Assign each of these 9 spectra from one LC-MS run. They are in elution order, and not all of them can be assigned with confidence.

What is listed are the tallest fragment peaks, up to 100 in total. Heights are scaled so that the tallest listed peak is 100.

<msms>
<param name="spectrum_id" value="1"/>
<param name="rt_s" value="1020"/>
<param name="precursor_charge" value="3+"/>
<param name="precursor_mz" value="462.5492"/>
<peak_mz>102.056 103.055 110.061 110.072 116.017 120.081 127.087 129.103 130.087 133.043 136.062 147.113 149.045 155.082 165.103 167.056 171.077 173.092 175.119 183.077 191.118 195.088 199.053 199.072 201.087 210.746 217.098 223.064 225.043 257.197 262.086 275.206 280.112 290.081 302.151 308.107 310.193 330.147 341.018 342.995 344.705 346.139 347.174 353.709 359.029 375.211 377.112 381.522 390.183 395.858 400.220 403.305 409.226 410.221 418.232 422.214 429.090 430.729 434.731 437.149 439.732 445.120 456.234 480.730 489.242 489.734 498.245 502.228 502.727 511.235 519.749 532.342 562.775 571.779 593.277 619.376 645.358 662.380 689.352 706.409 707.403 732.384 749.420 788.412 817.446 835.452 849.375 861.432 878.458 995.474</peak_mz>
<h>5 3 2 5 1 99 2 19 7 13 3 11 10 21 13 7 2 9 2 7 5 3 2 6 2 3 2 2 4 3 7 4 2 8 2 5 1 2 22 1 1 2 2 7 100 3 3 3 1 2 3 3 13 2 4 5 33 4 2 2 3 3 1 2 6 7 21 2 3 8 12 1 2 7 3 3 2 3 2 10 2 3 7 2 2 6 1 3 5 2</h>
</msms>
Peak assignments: no ion series assigned
Top hit: no peptide assigned
Measured neutral mass: 1384.626 Da

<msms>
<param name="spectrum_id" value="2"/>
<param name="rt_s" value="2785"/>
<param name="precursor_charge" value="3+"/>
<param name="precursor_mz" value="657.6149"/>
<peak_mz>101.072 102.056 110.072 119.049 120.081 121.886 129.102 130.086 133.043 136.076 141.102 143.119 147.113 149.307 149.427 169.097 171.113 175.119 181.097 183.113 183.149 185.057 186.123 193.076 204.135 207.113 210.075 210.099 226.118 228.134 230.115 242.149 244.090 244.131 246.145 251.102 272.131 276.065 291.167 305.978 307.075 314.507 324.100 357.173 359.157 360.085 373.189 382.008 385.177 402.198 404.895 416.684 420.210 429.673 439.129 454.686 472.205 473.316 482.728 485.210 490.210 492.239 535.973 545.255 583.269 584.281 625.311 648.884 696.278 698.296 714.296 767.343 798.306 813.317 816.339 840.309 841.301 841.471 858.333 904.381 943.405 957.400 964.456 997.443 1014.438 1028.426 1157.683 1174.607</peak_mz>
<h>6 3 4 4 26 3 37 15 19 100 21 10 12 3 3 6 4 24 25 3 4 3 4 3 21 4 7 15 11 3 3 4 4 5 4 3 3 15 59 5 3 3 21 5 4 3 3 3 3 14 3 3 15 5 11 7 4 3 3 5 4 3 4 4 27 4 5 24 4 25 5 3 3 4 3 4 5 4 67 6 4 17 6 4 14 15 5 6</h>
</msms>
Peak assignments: 204.135 [y1 +K(cam)], 291.167 [y2 +S], 420.210 [y3 +E], 583.269 [y4 +Y], 698.296 [y5 +D], 858.333 [y6 +C(cam)], 429.673 [y6^2], 957.400 [y7 +V], 1028.426 [y8 +A], 904.381 [y14^2], 324.100 [b2 +YC(cam)], 439.129 [b3 +D], 714.296 [b5 +KF], 943.405 [b7 +TQ], 472.205 [b7^2], 1014.438 [b8 +A], 186.123 [y1-H2O], 402.198 [y3-H2O], 840.309 [y6-H2O], 841.301 [y6-NH3], 696.278 [b5-H2O], 798.306 [b6-NH3], 143.119 [internal AV-CO], 171.113 [internal AV], 230.115 [internal TQ], 244.131 [internal DK], 276.065 [internal C(cam)D], 101.072 [Q immonium], 102.056 [E immonium], 120.081 [F immonium], 133.043 [C(cam) immonium], 136.076 [Y immonium]
Top hit: YC(cam)DKFTQAVC(cam)DYESK(cam) [40%]; else YC(cam)DKFTQAVC(cam)DYE(cam)SK [15%]
Measured neutral mass: 1969.823 Da

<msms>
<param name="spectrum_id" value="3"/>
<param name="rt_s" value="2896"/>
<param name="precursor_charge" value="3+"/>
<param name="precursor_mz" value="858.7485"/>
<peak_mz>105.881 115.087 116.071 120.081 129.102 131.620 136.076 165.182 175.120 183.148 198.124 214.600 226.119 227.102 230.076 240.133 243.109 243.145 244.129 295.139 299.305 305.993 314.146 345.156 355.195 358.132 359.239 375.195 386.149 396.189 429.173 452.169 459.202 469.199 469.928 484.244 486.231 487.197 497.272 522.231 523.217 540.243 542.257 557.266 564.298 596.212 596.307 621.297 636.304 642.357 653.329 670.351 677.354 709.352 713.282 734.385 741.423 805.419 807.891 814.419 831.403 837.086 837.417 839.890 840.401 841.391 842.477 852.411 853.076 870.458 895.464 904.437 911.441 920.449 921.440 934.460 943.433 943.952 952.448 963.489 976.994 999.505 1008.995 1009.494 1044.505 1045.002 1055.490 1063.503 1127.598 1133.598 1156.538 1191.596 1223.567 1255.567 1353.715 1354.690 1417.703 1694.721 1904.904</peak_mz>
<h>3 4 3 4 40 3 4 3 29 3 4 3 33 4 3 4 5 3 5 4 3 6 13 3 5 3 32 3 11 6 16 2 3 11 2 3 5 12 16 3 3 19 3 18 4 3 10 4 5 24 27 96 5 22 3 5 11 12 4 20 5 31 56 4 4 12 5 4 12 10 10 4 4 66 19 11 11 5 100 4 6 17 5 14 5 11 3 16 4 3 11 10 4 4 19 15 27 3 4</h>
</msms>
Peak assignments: 175.120 [y1 +R], 359.239 [y3 +AL], 621.297 [y5 +M(ox)D], 734.385 [y6 +I], 805.419 [y7 +A], 934.460 [y8 +E], 1063.503 [y9 +E], 1191.596 [y10 +K], 596.307 [y10^2], 1417.703 [y12 +PE], 709.352 [y12^2], 839.890 [y14^2 +C(cam)T], 952.448 [y16^2 +PQ], 1008.995 [y17^2 +I], 1044.505 [y18^2 +A], 244.129 [b2 +KD], 486.231 [b4 +NQ], 557.266 [b5 +A], 670.351 [b6 +I], 895.464 [b8 +PQ], 1055.490 [b9 +C(cam)], 1156.538 [b10 +T], 741.423 [y7-CH4SO], 999.505 [y9-CH4SO], 1127.598 [y10-CH4SO], 677.354 [y12-CH4SO^2], 807.891 [y14-CH4SO^2], 920.449 [y16-CH4SO^2], 943.433 [y16-H2O^2], 976.994 [y17-CH4SO^2], 226.119 [b2-H2O], 227.102 [b2-NH3], 469.199 [b4-NH3], 540.243 [b5-NH3], 653.329 [b6-NH3], 375.195 [b7-H2O^2], 642.357 [a6], 837.086 [precursor-CH4SO^3], 852.411 [precursor-H2O^3], 230.076 [internal DN], 243.109 [internal NQ], 314.146 [internal NQA], 355.195 [internal PEK], 386.149 [internal PQC(cam)], 429.173 [internal DNQA], 487.197 [internal PQC(cam)T], 837.417 [precursor-CH4SO^3+i], 1009.494 [y17^2+i], 1045.002 [y18^2+i]
Top hit: KDNQAIPQC(cam)TPEKEEAIM(ox)DALR as its M+1 isotope [99%]
Backbone bonds with an ion: 15 of 21; Measured neutral mass: 2573.224 Da (M+1 peak); Residues whose order the peaks leave open: K1-D2, N3-Q4, P7-Q8, P11-E12, M18-D19, A20-L21

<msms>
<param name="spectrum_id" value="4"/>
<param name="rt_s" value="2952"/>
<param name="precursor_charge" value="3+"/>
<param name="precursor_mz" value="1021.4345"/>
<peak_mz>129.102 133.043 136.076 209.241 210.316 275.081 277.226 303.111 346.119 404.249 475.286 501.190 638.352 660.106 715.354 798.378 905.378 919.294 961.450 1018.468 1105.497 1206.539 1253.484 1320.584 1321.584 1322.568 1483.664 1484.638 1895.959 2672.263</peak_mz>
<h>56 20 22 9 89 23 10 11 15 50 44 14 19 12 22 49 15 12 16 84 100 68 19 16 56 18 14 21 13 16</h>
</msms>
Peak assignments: 404.249 [y4], 475.286 [y5 +A], 638.352 [y6 +Y], 798.378 [y7 +C(cam)], 961.450 [y8 +Y], 1018.468 [y9 +G], 1105.497 [y10 +S], 1206.539 [y11 +T], 1321.584 [y12 +N(deam)], 1484.638 [y13 +Y], 715.354 [b6], 129.102 [y1-H2O], 275.081 [internal NC(cam)], 303.111 [internal C(cam)AA], 346.119 [internal NC(cam)A], 133.043 [C(cam) immonium], 136.076 [Y immonium]
Top hit: MKNNNLNC(cam)AATNC(cam)AYN(deam)TSGYC(cam)YAGSIK as its M+1 isotope [35%]; else MKNNNLNC(cam)AATN(deam)C(cam)AYNTSGYC(cam)YAGSIK as its M+1 isotope [30%]; else MKNNNLN(deam)C(cam)AATNC(cam)AYNTSGYC(cam)YAGSIK as its M+1 isotope [20%]
Species: Clostridioides difficile; Measured neutral mass: 3061.282 Da (M+1 peak)

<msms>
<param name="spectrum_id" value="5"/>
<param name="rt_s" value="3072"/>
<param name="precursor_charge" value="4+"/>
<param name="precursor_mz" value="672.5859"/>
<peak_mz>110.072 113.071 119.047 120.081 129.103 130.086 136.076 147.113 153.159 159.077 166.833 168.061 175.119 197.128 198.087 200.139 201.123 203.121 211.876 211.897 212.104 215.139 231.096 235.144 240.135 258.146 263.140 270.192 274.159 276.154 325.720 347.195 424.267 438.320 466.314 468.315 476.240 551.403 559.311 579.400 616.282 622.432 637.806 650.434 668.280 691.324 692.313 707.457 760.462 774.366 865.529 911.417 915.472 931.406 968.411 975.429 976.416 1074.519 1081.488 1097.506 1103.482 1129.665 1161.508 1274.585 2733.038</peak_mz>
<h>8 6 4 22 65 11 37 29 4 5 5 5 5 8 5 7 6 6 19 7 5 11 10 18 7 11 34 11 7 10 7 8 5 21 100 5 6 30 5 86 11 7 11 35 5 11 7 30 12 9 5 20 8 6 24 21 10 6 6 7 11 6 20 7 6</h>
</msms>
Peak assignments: 147.113 [y1 +K], 276.154 [y2 +E], 347.195 [y3 +A], 476.240 [y4 +E], 691.324 [y6 +SQ], 975.429 [y8 +HM(ox)], 1161.508 [y10 +SV], 1274.585 [y11 +L], 637.806 [y11^2], 911.417 [y16^2], 270.192 [b2 +RI], 466.314 [b4 +PV], 579.400 [b5 +I], 650.434 [b6 +A], 325.720 [b6^2], 707.457 [b7 +G], 865.529 [b9 +TG], 129.103 [y1-H2O], 130.086 [y1-NH3], 258.146 [y2-H2O], 774.366 [y7-CH4SO], 931.406 [y17-NH3^2], 175.119 [b3-H2O^2], 424.267 [b9-H2O^2], 438.320 [a4], 551.403 [a5], 159.077 [internal GT], 197.128 [internal PV], 201.123 [internal LS], 110.072 [H immonium]
Top hit: RIPVIAGTGSNNTMLSVHM(ox)SQEAEK as its M+1 isotope [85%]; else RIPVIAGTGSNN(deam)TMLSVHM(ox)SQEAEK [5%]; else RIPVIAGTGSN(deam)NTMLSVHM(ox)SQEAEK [5%]
Backbone bonds with an ion: 14 of 24; Species: Clostridioides difficile; Measured neutral mass: 2686.314 Da (M+1 peak); Residues whose order the peaks leave open: R1-I2, P3-V4, T8-G9, S10-M14, S16-V17, H18-M19, S20-Q21

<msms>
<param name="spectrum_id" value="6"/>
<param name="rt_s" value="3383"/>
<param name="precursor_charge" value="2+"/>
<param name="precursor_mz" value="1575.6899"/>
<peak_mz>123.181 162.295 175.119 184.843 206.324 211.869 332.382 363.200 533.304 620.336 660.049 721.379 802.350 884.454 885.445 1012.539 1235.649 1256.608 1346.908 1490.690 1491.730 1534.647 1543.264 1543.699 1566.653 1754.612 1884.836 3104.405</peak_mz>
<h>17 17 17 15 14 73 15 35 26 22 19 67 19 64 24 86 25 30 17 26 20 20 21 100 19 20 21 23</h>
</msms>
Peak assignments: 175.119 [y1 +R], 363.200 [y3 +TS], 533.304 [y5 +GI], 620.336 [y6 +S], 721.379 [y7 +T], 884.454 [y8 +Y], 1012.539 [y9 +K], 1256.608 [y11 +ED], 1884.836 [y16], 1566.653 [precursor-NH3^2]
Top hit: VDGM(ox)QATTTENTYC(cam)ASFEDKYTSGITSR as its M+1 isotope [90%]
Backbone bonds with an ion: 9 of 27; Species: Clostridioides difficile; Measured neutral mass: 3149.365 Da (M+1 peak); Residues whose order the peaks leave open: V1-T12, Y13-F17, E18-D19, G24-I25, T26-S27

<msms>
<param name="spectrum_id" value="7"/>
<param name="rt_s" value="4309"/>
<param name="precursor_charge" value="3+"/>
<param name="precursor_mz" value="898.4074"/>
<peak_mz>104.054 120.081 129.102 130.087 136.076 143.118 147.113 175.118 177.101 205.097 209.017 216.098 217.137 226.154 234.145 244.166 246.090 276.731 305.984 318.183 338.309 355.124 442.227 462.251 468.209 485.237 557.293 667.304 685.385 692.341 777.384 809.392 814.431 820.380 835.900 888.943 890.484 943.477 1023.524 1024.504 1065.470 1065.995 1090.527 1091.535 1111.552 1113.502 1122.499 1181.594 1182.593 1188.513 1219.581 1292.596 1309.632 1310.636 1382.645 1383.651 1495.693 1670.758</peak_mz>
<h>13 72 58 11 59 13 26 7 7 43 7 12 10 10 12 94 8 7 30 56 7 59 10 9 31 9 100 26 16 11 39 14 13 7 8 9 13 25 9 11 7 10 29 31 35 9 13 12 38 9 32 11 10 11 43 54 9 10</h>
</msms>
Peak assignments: 147.113 [y1 +K], 244.166 [y2 +P], 557.293 [y5 +PSE], 685.385 [y6 +K], 814.431 [y7 +E], 943.477 [y8 +E], 1090.527 [y9 +F], 1219.581 [y10 +E], 1382.645 [y11 +Y], 1065.470 [y18^2], 1122.499 [y19^2 +N], 205.097 [b2 +FG], 318.183 [b3 +I], 129.102 [y1-H2O], 130.087 [y1-NH3], 226.154 [y2-H2O], 442.227 [y4-H2O], 1113.502 [y19-H2O^2], 177.101 [a2], 216.098 [internal NT], 246.090 [internal MN], 104.054 [M immonium], 120.081 [F immonium], 136.076 [Y immonium], 1091.535 [y9+i], 1383.651 [y11+i]
Top hit: FGIMNTN(deam)EDSSIYEFEEKPSEPK as its M+1 isotope [70%]; else FGIMN(deam)TNEDSSIYEFEEKPSEPK as its M+1 isotope [20%]
Species: Clostridioides difficile; Measured neutral mass: 2692.200 Da (M+1 peak)

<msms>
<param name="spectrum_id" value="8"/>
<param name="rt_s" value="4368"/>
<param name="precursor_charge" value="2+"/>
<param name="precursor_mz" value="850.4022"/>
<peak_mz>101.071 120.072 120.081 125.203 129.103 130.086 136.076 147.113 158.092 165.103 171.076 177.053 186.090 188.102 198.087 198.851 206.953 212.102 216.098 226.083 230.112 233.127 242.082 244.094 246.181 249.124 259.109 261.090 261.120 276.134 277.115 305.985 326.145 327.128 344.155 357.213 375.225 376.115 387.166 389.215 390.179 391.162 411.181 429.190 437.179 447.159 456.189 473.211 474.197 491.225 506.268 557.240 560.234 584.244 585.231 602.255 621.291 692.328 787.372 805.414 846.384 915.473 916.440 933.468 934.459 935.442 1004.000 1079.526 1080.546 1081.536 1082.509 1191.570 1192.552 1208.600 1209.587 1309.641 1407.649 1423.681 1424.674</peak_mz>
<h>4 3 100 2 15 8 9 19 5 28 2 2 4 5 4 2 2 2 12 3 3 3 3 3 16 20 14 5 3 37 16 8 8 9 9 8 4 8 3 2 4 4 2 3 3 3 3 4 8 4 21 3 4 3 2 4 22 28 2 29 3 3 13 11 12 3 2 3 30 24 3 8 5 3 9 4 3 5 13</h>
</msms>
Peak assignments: 147.113 [y1 +K], 246.181 [y2 +V], 375.225 [y3 +E], 506.268 [y4 +M], 621.291 [y5 +D], 692.328 [y6 +A], 805.414 [y7 +L], 933.468 [y8 +Q], 1080.546 [y9 +F], 1209.587 [y10 +Q(deam)], 1424.674 [y12 +NT], 276.134 [b2 +FQ], 390.179 [b3 +N], 491.225 [b4 +T], 1079.526 [b9], 129.103 [y1-H2O], 130.086 [y1-NH3], 357.213 [y3-H2O], 915.473 [y8-H2O], 916.440 [y8-NH3], 1191.570 [y10-H2O], 1192.552 [y10-NH3], 1407.649 [y12-NH3], 259.109 [b2-NH3], 473.211 [b4-H2O], 474.197 [b4-NH3], 602.255 [b5-H2O], 188.102 [internal NT-CO], 198.087 [internal NT-H2O], 216.098 [internal NT], 261.090 [internal ME], 326.145 [internal QNT-H2O], 344.155 [internal QNT], 376.115 [internal DME], 101.071 [Q immonium], 120.081 [F immonium]
Top hit: FQNTQ(deam)FQLADMEVK [45%]; else FQN(deam)TQFQLADMEVK [30%]; else FQNTQFQ(deam)LADMEVK [15%]
Species: Clostridioides difficile; Measured neutral mass: 1698.790 Da

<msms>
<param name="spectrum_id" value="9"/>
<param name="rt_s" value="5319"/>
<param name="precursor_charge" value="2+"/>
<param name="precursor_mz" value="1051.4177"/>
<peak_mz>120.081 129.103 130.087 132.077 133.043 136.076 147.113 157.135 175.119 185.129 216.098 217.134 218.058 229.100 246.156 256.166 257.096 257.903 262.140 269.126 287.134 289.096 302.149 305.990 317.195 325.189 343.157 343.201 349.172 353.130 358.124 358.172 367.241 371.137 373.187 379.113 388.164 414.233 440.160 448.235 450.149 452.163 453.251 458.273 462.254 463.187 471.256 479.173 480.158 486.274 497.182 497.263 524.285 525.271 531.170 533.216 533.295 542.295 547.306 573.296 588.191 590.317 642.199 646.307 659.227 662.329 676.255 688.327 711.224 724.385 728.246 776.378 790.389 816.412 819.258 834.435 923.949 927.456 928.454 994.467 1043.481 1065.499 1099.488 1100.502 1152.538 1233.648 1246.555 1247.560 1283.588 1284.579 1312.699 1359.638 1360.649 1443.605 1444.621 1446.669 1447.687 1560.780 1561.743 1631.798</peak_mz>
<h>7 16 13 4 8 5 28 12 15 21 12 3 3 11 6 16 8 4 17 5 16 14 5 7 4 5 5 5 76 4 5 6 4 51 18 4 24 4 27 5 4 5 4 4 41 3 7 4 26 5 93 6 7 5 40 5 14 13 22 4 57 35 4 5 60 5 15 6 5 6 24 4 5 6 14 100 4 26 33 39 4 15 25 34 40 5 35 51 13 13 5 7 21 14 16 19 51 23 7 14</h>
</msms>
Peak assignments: 147.113 [y1 +K], 262.140 [y2 +D], 349.172 [y3 +S], 462.254 [y4 +I], 533.295 [y5 +A], 590.317 [y6 +G], 834.435 [y8 +PF], 994.467 [y9 +C(cam)], 1065.499 [y10 +A], 1152.538 [y11 +S], 1283.588 [y12 +M], 1443.605 [y13 +C(cam)], 257.096 [b2 +C(pyrocam)L], 371.137 [b3 +N], 531.170 [b4 +C(cam)], 588.191 [b5 +G], 659.227 [b6 +A], 819.258 [b7 +C(cam)], 129.103 [y1-H2O], 130.087 [y1-NH3], 353.130 [b3-H2O], 642.199 [b6-NH3], 229.100 [a2], 157.135 [internal AI-CO], 185.129 [internal AI], 218.058 [internal C(cam)G], 289.096 [internal C(cam)GA], 302.149 [internal PFG], 373.187 [internal PFGA], 379.113 [internal C(cam)MS], 388.164 [internal LNC(cam)], 450.149 [internal AC(cam)MS], 486.274 [internal PFGAI], 120.081 [F immonium], 133.043 [C(cam) immonium], 1444.621 [y13+i]
Top hit: C(pyrocam)LNC(cam)GAC(cam)MSAC(cam)PFGAISDK [55%]; else C(pyrocam)INC(cam)GAC(cam)MSAC(cam)PFGAISDK [20%]
Measured neutral mass: 2100.821 Da

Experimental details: Organism of origin: Clostridioides difficile 630. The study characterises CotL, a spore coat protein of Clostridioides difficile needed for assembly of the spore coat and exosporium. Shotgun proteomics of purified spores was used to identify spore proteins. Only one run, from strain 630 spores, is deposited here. Sample details: strain: 630; material: spores; extract: total spore proteins, urea 8 M. The proteins were cleaved with trypsin. The fragmentation method was HCD, and the measurements were made on Q Exactive HF.